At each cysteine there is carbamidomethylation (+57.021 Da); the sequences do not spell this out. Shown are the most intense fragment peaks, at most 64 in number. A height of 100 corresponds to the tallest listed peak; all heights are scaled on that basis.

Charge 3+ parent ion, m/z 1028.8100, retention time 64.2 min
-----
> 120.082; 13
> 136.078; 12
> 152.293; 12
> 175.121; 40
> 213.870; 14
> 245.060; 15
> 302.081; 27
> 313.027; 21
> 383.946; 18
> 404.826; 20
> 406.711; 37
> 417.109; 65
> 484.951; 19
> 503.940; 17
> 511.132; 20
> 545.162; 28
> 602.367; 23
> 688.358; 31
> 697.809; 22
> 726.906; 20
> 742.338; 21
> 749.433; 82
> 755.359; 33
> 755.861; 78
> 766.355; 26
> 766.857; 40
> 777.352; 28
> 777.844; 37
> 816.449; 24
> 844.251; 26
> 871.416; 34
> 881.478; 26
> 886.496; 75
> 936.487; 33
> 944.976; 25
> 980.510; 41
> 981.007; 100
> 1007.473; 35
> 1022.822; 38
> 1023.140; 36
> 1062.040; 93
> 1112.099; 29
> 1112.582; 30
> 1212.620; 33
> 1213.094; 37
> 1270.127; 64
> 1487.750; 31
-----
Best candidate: MNGDQN[+0.9840]SDVYAQEKQDFVQHFSQIVR
Probability correct: 0.50
Could also be: MN[+0.9840]GDQNSDVYAQEKQDFVQHFSQIVR (prob. 0.30)
These differ only in where the modification sits.
Source protein: Farnesyl pyrophosphate synthase (FDPS, P14324)
Location: 67-92
Organism: Homo sapiens
Explained peaks for the leading candidate: 175.121 y(1), 602.367 y(5), 749.433 y(6), 886.496 y(7), 688.358 y(11)²⁺, 816.449 y(13)²⁺, 944.976 y(15)²⁺, 980.510 y(16)²⁺, 1062.040 y(17)²⁺, 1212.620 y(20)²⁺, 1270.127 y(21)²⁺, 936.487 y(15)-NH3²⁺, 1022.822 p-H2O³⁺, 1023.140 p-NH3³⁺, 120.082 F immonium, 136.078 Y immonium

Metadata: Organism of origin: Homo sapiens. Proteins were digested with trypsin. Peptide fragmentation: HCD.